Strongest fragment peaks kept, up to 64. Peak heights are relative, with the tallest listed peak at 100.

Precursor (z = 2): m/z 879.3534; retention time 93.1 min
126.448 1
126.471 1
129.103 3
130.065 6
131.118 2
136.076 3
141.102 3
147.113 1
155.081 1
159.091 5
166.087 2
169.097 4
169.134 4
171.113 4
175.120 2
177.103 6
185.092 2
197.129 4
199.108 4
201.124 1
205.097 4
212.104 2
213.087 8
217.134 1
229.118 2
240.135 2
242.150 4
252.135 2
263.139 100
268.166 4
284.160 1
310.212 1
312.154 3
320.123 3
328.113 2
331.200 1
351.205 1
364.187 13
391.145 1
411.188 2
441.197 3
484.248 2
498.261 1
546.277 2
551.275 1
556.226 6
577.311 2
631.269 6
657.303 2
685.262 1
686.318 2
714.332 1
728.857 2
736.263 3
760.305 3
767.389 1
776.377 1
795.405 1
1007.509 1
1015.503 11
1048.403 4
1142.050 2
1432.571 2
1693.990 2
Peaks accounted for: 159.091 (W immonium), 166.087 (y(1)), 171.113 (int. TP-28), 177.103 (a(2)), 185.092 (int. DP-28), 199.108 (int. TP), 201.124 (int. VE-28), 205.097 (b(2)), 213.087 (int. DP), 229.118 (int. VE), 263.139 (y(2)), 312.154 (int. PDV), 320.123 (b(3)), 328.113 (int. DPD), 364.187 (y(3)), 391.145 (int. M(+15.99)GW), 441.197 (int. PDVE), 556.226 (int. PDVED), 631.269 (b(6)), 760.305 (b(7))
Best candidate: GFDPDVEDEM(+15.99)GWTPF
ID confidence: very likely
Not ruled out: GFDPDVEDEMGW(+15.99)TPF (long shot)
Molecular formula: C79H104N16O28S
Cleavages seen: 7 of 14
From protein: Uncharacterized protein (SMACR_00483, A0A8S8ZWY2)
Location: 62-76
Protein's organism: Sordaria macrospora
Observed mass: 1756.692 Da
Stretches of unproven order: G1-F2, P4-V6, D8-W12

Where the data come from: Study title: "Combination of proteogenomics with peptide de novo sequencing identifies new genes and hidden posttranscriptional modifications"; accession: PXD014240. Derived from Sordaria macrospora. Experimental condition: strain: R19027 (wild type); genotype: wild type; genome: PRJNA391581; material: mycelium; time: 7 days; medium: BMM liquid medium; method: trypsin digestion, pH 8. Protease: trypsin.